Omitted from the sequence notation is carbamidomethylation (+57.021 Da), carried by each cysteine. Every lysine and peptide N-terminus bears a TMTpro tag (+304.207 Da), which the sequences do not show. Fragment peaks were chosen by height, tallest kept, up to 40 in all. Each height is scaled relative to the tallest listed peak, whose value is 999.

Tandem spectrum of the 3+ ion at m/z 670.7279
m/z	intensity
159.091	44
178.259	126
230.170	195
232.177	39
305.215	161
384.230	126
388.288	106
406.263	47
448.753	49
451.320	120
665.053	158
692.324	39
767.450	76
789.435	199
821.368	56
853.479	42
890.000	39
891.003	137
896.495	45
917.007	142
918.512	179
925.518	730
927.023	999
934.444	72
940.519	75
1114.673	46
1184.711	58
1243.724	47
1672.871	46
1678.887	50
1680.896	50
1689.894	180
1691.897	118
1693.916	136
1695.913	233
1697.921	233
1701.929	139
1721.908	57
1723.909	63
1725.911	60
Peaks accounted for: 305.215 intact tag, 384.230 y3^2, 406.263 b1, 448.753 y4^2, 451.320 y1, 665.053 prec-NH3^3, 767.450 y3, 896.495 y4, 1114.673 b4, 1243.724 b5
Leading candidate: TKFEECRK - 0.90
Precursor mass error: +3.4 ppm
Share of listed intensity explained: 16%
Bonds covered: 4 of 7
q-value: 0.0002
Protein: Ran-specific GTPase-activating protein (Ranbp1, P34022)
Residues: 153-160
Neutral mass: 2009.162 Da

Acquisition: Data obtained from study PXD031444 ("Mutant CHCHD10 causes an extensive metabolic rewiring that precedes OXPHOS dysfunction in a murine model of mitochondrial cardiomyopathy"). In terms of species, the sample is from Mus musculus. Sample conditions: material: heart. Proteolysis: trypsin. Spectra were recorded on Orbitrap Fusion Lumos using HCD fragmentation.